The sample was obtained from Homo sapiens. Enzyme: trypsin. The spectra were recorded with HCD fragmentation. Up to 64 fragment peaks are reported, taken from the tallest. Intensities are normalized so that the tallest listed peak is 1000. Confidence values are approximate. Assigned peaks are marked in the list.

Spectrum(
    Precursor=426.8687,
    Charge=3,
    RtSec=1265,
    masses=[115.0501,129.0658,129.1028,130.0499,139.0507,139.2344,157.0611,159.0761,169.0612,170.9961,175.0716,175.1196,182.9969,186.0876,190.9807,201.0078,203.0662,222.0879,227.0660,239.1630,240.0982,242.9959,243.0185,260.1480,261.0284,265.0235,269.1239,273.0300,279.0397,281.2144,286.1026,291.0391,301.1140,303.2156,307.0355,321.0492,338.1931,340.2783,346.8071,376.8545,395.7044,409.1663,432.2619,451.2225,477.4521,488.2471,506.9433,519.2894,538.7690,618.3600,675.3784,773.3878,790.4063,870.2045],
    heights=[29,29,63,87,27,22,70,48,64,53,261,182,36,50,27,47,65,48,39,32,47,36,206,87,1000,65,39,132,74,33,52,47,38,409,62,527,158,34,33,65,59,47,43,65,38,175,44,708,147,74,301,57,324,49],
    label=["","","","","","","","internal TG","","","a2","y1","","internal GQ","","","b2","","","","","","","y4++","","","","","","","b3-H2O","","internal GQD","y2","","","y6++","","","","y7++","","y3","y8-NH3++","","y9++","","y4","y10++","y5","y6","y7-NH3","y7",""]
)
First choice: DSTGQDGVSEKR - 99%
PTMs: none | Calculated monoisotopic mass: 1277.5848 Da | Explained intensity: 50% | Bonds covered: 9 of 11 | Organism: Homo sapiens | Order taken from the database: D1-S2, G4-Q5